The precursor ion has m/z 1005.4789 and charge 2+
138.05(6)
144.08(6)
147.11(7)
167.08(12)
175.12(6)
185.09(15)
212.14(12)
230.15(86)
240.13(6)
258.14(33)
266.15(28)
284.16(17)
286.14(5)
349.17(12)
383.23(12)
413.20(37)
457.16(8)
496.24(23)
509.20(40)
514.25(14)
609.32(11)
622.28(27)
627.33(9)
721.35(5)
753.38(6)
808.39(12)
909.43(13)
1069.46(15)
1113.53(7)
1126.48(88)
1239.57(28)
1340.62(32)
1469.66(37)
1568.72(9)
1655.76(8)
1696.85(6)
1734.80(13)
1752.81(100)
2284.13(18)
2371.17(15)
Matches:
1. [Carbamidomethyl]-SLPSVETLGC[Carbamidomethyl]TSVIC[Carbamidomethyl]SDK, probability 0.60
Measured neutral mass: 2008.943 Da
Peak assignments:
y1 147.11
PS-H2O internal 167.08
PS internal 185.09
a2 230.15
b2-H2O 240.13
b2 258.14
PSV-H2O internal 266.15
PSV internal 284.16
y3 349.17
PSVE internal 413.20
y4 509.20
PSVET internal 514.25
y5 622.28
PSVETL internal 627.33
y6 721.35
b7-H2O 753.38
y7 808.39
y8 909.43
y9 1069.46
y10 1126.48
y11 1239.57
y12 1340.62
y13 1469.66
y14 1568.72
y15 1655.76
y16-H2O 1734.80
y16 1752.81

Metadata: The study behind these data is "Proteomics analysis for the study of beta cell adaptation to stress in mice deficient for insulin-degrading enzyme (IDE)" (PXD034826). The origin of the sample is Mus musculus. Recorded for this sample: strain: NOD; material: pancreatic islets. Enzyme: trypsin. Spectra from timsTOF. The peak lists were processed by MaxQuant, which moves fragments of known charge to their 1+ m/z.